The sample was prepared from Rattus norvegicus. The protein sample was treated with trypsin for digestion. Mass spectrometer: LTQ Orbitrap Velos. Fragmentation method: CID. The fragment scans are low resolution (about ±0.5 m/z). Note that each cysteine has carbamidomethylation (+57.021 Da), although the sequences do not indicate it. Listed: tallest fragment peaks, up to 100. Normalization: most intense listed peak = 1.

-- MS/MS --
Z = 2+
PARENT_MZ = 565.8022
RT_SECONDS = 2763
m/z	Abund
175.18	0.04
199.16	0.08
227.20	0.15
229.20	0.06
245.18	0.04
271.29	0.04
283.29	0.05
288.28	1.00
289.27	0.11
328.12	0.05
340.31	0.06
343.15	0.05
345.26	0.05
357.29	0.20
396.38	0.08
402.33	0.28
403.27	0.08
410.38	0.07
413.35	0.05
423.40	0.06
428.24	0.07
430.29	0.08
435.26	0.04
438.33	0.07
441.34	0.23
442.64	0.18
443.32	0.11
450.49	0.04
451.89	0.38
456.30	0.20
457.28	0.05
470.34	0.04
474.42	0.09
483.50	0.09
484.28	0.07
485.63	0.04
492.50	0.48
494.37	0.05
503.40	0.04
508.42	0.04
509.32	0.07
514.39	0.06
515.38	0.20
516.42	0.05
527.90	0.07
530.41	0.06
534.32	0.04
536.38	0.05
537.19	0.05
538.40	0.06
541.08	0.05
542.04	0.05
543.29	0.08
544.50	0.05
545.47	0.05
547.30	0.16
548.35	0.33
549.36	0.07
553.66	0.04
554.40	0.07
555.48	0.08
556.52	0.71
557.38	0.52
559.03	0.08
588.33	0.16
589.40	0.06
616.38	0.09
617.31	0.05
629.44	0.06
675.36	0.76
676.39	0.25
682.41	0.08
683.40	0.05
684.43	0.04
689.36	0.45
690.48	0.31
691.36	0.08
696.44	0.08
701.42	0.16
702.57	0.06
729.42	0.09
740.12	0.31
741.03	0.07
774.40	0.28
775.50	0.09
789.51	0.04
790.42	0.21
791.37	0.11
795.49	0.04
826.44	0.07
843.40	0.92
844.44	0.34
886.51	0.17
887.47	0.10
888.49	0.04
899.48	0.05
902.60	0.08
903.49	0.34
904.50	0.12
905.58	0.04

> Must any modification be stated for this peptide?
Nope.

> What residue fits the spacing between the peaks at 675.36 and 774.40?
They sit 99.04 apart, and that matches valine (V) (residue mass 99.07).

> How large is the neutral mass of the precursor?
Result 1129.590 Da; calc: (m/z − 1.00728) × 2.

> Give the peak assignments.
175.18: y1+ +R; 288.28: y2+ +L; 402.33: y3+ +N; 515.38: y4+ +I; 675.36: y5+ +C; 774.40: y6+ +V; 902.60: y7+ +Q; 451.89: y7++; 229.20: b2+ +LD; 357.29: b3+ +Q; 456.30: b4+ +V; 616.38: b5+ +C; 729.42: b6+ +I; 843.40: b7+ +N; 438.33: b4-H2O+; 826.44: b7-NH3+; 588.33: a5+; 701.42: a6+; 556.52: precursor-H2O++; 403.27: y3+ M+1; 457.28: b4+ M+1; 516.42: y4+ M+1; 617.31: b5+ M+1; 676.39: y5+ M+1; 775.50: y6+ M+1; 844.44: b7+ M+1

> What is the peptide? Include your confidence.
LDQVCINLR
Probability correct: 99%
Next best: none in contention

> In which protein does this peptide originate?
EGF-containing fibulin-like extracellular matrix protein 1 (Efemp1, O35568), residues 186 to 194.